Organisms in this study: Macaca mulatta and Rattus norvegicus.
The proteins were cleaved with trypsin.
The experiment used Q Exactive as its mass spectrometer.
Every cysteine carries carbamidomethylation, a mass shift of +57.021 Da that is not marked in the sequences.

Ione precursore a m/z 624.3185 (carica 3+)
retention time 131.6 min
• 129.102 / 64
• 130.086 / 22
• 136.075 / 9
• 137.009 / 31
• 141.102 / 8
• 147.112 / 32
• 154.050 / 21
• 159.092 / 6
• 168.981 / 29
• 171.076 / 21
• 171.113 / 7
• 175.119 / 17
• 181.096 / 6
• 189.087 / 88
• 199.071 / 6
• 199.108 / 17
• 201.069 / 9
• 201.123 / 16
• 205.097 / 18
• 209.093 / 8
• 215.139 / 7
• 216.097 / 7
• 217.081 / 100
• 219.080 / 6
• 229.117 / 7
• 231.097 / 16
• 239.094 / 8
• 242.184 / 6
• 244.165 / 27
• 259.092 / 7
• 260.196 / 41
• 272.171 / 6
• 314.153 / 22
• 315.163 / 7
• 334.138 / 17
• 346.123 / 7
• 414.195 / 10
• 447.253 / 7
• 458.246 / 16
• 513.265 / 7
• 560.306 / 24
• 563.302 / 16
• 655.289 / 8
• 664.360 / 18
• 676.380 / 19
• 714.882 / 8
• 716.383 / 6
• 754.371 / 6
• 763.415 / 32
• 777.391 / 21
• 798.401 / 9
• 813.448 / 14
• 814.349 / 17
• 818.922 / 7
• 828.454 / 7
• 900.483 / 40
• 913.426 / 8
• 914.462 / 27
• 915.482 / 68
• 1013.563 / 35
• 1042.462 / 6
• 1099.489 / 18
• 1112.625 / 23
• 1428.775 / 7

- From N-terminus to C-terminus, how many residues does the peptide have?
  17 residues in total.

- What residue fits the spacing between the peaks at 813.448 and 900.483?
  Gap 87.035: serine (S), residue mass 87.032.

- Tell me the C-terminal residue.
  Lysine (K)

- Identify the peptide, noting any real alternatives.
  SEEPTSQVLSHLSSELK, near certain

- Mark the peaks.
  147.112 y1 +K, 260.196 y2 +L, 563.302 y5 +SSE, 676.380 y6 +L, 813.448 y7 +H, 900.483 y8 +S, 1013.563 y9 +L, 1112.625 y10 +V, 664.360 y12(2+) +SQ, 1428.775 y13 +T, 714.882 y13(2+), 763.415 y14(2+) +P, 217.081 b2 +SE, 346.123 b3 +E, 129.102 y1-H2O, 130.086 y1-NH3, 242.184 y2-H2O, 818.922 y15-H2O(2+), 199.071 b2-H2O, 189.087 a2, 171.113 int PT-CO, 181.096 int PT-H2O, 199.108 int PT, 201.123 int LS, 216.097 int SQ, 231.097 int EE-CO, 259.092 int EE, 315.163 int SQV, 414.195 int PTSQ, 513.265 int PTSQV

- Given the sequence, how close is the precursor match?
  theoretical_mz=624.3179; error=+0.9 ppm.

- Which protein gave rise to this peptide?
  Spt5 C-terminal domain-containing protein (EGK_12403, G7NP51, Macaca mulatta), residues 1245 to 1261 (shared; other genes: 1).

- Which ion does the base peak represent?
  The ion b2 accounts for m/z 217.081: the first 2 residues (SE), charge 1+.

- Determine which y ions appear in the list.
  y1, y2, y5, y6, y7, y8, y9, y10, y12, y13 and y14.